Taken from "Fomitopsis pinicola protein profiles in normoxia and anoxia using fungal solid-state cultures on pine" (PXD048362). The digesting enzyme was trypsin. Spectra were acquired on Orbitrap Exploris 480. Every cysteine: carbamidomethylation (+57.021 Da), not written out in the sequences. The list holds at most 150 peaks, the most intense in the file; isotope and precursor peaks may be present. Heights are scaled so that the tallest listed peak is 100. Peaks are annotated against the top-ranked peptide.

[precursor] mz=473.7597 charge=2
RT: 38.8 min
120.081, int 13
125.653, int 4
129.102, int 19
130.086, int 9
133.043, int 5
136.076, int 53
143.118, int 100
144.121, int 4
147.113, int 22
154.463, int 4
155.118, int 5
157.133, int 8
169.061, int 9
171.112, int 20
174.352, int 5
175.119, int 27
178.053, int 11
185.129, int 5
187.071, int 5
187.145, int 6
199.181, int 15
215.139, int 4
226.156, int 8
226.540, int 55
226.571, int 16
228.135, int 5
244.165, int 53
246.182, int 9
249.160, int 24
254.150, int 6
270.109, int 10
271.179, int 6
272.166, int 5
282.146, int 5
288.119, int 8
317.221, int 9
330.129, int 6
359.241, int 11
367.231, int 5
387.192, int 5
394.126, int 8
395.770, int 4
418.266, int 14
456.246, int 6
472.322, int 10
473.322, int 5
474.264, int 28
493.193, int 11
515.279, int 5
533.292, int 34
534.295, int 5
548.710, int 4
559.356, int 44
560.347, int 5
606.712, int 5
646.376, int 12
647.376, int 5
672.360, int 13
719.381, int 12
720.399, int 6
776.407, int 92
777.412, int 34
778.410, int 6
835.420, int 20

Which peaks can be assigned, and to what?
175.119 [y1 +R] | 359.241 [y3 +AL] | 559.356 [y5 +SI] | 719.381 [y6 +C] | 776.407 [y7 +G] | 171.112 [b2 +GI] | 228.135 [b3 +G] | 271.179 [y2-NH3] | 143.118 [a2] | 133.043 [imm. C(cam)] | 144.121 [a2 13C] | 777.412 [y7 13C] | 778.410 [y7 13C2]

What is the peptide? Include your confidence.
{"GIGCSIALR": "almost certain, 98%"}
Another precursor seems to contribute: EGLIDTAVK (2+), giving 147.113 [y1] | 187.071 [b2] | 246.182 [y2] | 317.221 [y3] | 418.266 [y4] | 533.292 [y5] | 646.376 [y6]